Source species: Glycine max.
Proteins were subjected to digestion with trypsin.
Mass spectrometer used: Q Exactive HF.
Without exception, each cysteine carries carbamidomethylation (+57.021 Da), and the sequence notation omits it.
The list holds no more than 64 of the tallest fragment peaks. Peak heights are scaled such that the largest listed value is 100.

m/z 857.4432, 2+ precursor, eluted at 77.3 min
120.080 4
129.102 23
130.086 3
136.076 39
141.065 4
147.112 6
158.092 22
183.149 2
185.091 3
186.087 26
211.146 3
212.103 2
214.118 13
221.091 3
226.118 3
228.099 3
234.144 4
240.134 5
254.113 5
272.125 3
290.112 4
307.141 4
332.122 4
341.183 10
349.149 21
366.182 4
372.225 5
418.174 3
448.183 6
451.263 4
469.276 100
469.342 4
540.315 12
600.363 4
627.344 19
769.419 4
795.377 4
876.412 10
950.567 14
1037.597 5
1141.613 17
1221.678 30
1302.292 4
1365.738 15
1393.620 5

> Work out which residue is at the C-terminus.
K = lysine.

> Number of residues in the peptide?
It contains 17 residues.

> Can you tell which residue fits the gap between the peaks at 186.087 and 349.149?
The gap amounts to 163.062; the matching residue is tyrosine (Y) at residue mass 163.063.

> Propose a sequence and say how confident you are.
NAYGSPSSPLLSAPPQK
Chance of being right: 99%
Other possibilities: none in contention

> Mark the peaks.
y1-H2O (129.102), y1-NH3 (130.086), imm. Y (136.076), y1 (147.112), a2 (158.092), int(SP) (185.091), b2 (186.087), int(YG) (221.091), int(PQ) (226.118), int(SPS-H2O) (254.113), int(SPS) (272.125), b3-NH3 (332.122), b3 (349.149), y3 (372.225), y4-H2O (451.263), y4 (469.276), y5 (540.315), y6 (627.344), y9 (950.567), y10 (1037.597), y12 (1221.678), y14 (1365.738)

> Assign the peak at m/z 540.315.
m/z 540.315 corresponds to y5, i.e. the last 5 residues (APPQK), charge 1+.

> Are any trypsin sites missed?
No missed cleavages.

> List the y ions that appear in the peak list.
y1, y3, y4, y5, y6, y9, y10, y12 and y14.